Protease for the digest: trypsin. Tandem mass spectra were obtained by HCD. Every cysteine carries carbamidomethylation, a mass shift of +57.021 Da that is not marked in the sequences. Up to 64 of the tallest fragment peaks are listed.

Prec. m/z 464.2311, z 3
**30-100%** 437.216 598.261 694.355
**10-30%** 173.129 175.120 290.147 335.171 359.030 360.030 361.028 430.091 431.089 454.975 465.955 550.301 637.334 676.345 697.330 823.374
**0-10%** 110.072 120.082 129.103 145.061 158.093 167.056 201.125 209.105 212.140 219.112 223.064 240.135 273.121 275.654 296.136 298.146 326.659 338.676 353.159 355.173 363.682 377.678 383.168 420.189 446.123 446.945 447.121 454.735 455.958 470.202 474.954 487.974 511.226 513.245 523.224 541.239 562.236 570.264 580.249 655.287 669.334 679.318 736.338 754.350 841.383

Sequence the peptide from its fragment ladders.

In neutral form, the 3+ precursor at m/z 464.2311 has a mass of 1389.671 Da.

The y series goes from the C-terminus, and its starting value is water plus a proton (19.018):
y1 175.120: +156.102 = R
y2 290.147: +115.027 = D
y3 437.216: +147.069 = F
y4 550.301: +113.085 = L/I
y5 637.334: +87.033 = S
y6 694.355: +57.021 = G
Last y ion to whole peptide (MH+): 696.32 = a stretch of undetermined residues

b series (read from the N-terminus; start 1.007, a proton):
b(n) 383.168: +382.161 = a stretch of undetermined residues
b(n) 470.202: +87.034 = S
b(n) 541.239: +71.037 = A
b(n) 598.261: +57.022 = G
b(n) 697.330: +99.069 = V
b(n) 754.350: +57.020 = G
b(n) 841.383: +87.033 = S

Result: [gap 382.161]SAGVGSLFDR, incomplete where a mass is shown. Mass does not tell L from I, so L stands for either.

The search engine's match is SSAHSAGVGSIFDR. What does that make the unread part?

382.161: SSAH, 382.160 by calculation
The whole peptide comes to 1389.664 Da, against 1389.671 measured.

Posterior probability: 99%
Peaks accounted for: Imm-H at 110.072, Imm-F at 120.082, GS internal at 145.061, y1-NH3+ at 158.093, SI-CO internal at 173.129, y1+ at 175.120, SI internal at 201.125, AH internal at 209.105, y3++ at 219.112, y2-NH3+ at 273.121, y4++ at 275.654, y2+ at 290.147, SAH internal at 296.136, y6-H2O++ at 338.676, HSAG internal at 353.159, a4+ at 355.173, b9++ at 377.678, b4+ at 383.168, y3-NH3+ at 420.189, y3+ at 437.216, b5+ at 470.202, a6+ at 513.245, b6-H2O+ at 523.224, b6+ at 541.239, y4+ at 550.301, a7+ at 570.264, b7-H2O+ at 580.249, b7+ at 598.261, y5+ at 637.334, a8+ at 669.334, y6-H2O+ at 676.345, b8-H2O+ at 679.318, y6+ at 694.355, b8+ at 697.330, b9-H2O+ at 736.338, b9+ at 754.350, b10-H2O+ at 823.374, b10+ at 841.383